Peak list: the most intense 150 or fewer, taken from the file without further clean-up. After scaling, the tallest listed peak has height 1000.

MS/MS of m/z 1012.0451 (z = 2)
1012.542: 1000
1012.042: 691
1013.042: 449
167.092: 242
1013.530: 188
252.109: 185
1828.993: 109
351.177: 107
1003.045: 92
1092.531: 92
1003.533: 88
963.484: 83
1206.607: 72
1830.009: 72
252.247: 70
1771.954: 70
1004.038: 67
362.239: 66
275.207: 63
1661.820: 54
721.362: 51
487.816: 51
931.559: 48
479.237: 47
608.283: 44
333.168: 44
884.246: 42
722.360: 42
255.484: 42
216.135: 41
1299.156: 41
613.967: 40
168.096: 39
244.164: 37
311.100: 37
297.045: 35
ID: (cam)-HGVQELEIELQSQLSKK, probability 60% / H(cam)GVQELEIELQSQLSKK, probability 25%
The site of the modification is ambiguous.
Source protein: Keratin, type I cytoskeletal 9 (KRT9, P35527)
Organism: Homo sapiens
Peak identities under the best match: 1012.542 is parent++ isotope | 1012.042 is parent++ | 1013.042 is parent++ 2nd isotope | 167.092 is a1 | 252.109 is b2 | 1828.993 is y16 | 351.177 is b3 | 1003.045 is parent-H2O++ | 1092.531 is b9 | 1003.533 is parent-NH3++ | 963.484 is b8 | 1830.009 is y16 isotope | 1771.954 is y15 | 1004.038 is parent-NH3++ isotope | 362.239 is y3 | 275.207 is y2 | 1661.820 is b14 | 721.362 is b6 | 931.559 is y8 | 479.237 is b4 | 608.283 is b5 | 333.168 is b3-H2O | 722.360 is b6 isotope | 216.135 is internal-SK | 168.096 is a1 isotope

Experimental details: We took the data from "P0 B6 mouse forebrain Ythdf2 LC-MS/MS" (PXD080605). The sample is from Mus musculus. Conditions of this sample: strain: C57BL/6; material: forebrain; time: postnatal day 0; genotype: wild type; treatment: Ythdf2 antibody pull-down; extract: co-immunoprecipitation, in-gel digest. Digested with trypsin. Precursors were fragmented using HCD; instrument: Q Exactive Plus.